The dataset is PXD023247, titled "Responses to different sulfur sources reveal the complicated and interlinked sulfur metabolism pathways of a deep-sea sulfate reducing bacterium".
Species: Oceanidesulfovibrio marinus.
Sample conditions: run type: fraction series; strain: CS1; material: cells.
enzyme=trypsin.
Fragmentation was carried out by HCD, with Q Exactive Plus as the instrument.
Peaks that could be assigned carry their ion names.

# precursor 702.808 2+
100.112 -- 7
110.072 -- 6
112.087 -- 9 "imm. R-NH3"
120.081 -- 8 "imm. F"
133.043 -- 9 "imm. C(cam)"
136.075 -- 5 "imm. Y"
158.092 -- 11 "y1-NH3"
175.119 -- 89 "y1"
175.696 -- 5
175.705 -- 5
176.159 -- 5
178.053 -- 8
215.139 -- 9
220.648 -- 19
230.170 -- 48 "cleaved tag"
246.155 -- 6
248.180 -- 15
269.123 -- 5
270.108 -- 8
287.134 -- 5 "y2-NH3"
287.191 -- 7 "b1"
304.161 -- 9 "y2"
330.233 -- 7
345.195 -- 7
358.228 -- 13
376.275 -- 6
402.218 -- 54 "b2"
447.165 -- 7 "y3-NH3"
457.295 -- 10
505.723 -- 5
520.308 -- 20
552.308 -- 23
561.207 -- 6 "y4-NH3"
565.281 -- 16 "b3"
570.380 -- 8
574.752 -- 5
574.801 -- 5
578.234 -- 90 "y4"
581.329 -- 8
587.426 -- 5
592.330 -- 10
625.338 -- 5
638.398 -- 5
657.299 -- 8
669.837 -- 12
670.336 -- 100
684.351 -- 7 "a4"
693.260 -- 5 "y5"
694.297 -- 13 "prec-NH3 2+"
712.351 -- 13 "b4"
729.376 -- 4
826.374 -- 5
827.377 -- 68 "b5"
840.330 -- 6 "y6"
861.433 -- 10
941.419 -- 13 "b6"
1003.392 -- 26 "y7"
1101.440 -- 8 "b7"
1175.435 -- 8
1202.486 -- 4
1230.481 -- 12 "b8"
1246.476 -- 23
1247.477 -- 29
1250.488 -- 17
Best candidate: [TMT6plex]-GDYFDNC[Carbamidomethyl]ER - 0.99
Mods: a TMT 6/10/11-plex tag on the N-terminus and carbamidomethylation on C7
Elemental formula: C56[13C]4H86N15[15N]O21S
Calculated monoisotopic mass: 1403.5979 Da
Cleavages seen: 8 of 8
Measured neutral mass: 1403.601 Da
Order not shown by the fragments: none